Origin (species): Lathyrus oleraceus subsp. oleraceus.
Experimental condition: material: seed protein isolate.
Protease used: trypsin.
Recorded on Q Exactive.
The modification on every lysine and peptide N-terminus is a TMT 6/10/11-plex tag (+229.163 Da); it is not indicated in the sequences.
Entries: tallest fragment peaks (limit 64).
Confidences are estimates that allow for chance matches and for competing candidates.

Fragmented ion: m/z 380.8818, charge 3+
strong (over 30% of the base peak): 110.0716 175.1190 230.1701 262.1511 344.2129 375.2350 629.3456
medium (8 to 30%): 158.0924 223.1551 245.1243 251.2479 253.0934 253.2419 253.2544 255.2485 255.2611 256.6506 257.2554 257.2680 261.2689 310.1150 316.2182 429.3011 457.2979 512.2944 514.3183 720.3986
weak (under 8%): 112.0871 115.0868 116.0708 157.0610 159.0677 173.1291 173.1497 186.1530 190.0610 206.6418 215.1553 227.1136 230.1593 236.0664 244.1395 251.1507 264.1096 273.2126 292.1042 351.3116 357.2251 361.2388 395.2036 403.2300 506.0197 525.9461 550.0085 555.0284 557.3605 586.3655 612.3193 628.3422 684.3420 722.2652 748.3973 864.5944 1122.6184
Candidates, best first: {"NIGDHISR": "secure"}
Modified residues: only the fixed ones; Molecular formula: C45[13C]4H82N15[15N]O15; Precursor mass error: -1.3 ppm; Cleavages seen: 7 of 7; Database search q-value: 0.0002; From protein: MPN domain-containing protein (KIW84_020152, A0A9D4Y6M4); Neutral mass: 1139.624 Da; Order taken from the database: none
Peak identities:
mz,ion
110.0716,imm(H)
344.2129,b1
629.3456,b4
375.2350,y3
262.1511,y2
230.1701,tag ion
175.1190,y1
316.2182,a1
512.2944,y4
245.1243,y2-NH3
514.3183,b3
457.2979,b2
429.3011,a2
256.6506,y4++
223.1551,HI-CO internal
253.0934,DH internal
158.0924,y1-NH3
310.1150,GDH internal
357.2251,y3-H2O
112.0871,imm(R-NH3)
684.3420,y6
251.1507,HI internal
748.3973,b5-H2O
244.1395,y2-H2O
612.3193,b4-NH3